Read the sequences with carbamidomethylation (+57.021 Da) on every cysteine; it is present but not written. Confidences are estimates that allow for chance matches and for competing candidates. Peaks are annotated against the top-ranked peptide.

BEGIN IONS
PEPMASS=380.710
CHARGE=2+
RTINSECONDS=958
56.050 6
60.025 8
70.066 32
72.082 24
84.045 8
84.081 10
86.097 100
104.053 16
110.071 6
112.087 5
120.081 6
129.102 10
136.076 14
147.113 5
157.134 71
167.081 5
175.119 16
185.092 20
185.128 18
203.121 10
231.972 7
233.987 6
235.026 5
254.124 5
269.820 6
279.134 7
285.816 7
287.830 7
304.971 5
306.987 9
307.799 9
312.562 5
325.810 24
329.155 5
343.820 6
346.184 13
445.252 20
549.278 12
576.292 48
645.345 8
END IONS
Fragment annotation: imm. V = 72.082, imm. L/I = 86.097, imm. M = 104.053, imm. R-NH3 = 112.087, a2 = 157.134, y1 = 175.119, b2 = 185.128, y3-NH3 = 329.155, y3 = 346.184, y4 = 445.252, y5 = 576.292
Peptide call: AIMVNGR
Probability correct: 95%
Molecular formula: C31H57N11O9S
Share of listed intensity explained: 56%
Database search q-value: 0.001
Precursor neutral mass: 759.405 Da

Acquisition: Digestion: trypsin. Fragmented using HCD.